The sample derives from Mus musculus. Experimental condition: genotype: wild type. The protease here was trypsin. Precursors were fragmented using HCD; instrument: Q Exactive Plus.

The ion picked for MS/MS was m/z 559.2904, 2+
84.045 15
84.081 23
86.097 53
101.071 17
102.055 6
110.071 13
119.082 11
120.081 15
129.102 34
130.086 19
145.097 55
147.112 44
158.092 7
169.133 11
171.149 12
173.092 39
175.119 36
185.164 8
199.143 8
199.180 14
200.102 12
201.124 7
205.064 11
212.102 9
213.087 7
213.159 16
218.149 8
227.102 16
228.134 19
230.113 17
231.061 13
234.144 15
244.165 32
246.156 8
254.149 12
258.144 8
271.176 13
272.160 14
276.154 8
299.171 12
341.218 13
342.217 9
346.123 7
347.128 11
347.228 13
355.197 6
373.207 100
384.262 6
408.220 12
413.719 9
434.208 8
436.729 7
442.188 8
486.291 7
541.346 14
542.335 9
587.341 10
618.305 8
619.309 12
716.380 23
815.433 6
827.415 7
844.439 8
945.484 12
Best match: TATQETIPEK
Confidence in the match: almost certain
Could also be: n/a
Modifications: none
Precursor error: -0.0 ppm
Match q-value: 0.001
Protein match: Reticulon-1 (Rtn1, Q8K0T0)
Species: Mus musculus
Measured neutral mass: 1116.566 Da
Order not shown by the fragments: T1-A2
Ion assignments:
84.045 15 imm. E-H2O
84.081 23 imm. K-NH3
86.097 53 imm. L/I
101.071 17 imm. Q
102.055 6 imm. E
110.071 13 ?
119.082 11 ?
120.081 15 ?
129.102 34 y1-H2O
130.086 19 y1-NH3
145.097 55 a2
147.112 44 y1
158.092 7 ?
169.133 11 ?
171.149 12 ?
173.092 39 b2
175.119 36 ?
185.164 8 ?
199.143 8 ?
199.180 14 ?
200.102 12 ?
201.124 7 ?
205.064 11 ?
212.102 9 ?
213.087 7 ?
213.159 16 ?
218.149 8 ?
227.102 16 ?
228.134 19 ?
230.113 17 ?
231.061 13 ?
234.144 15 ?
244.165 32 ?
246.156 8 ?
254.149 12 ?
258.144 8 y2-H2O
271.176 13 ?
272.160 14 ?
276.154 8 y2
299.171 12 ?
341.218 13 ?
342.217 9 ?
346.123 7 ?
347.128 11 ?
347.228 13 ?
355.197 6 y3-H2O
373.207 100 y3
384.262 6 ?
408.220 12 ?
413.719 9 y7-H2O^2
434.208 8 ?
436.729 7 ?
442.188 8 ?
486.291 7 y4
541.346 14 ?
542.335 9 ?
587.341 10 y5
618.305 8 ?
619.309 12 ?
716.380 23 y6
815.433 6 ?
827.415 7 y7-NH3
844.439 8 y7
945.484 12 y8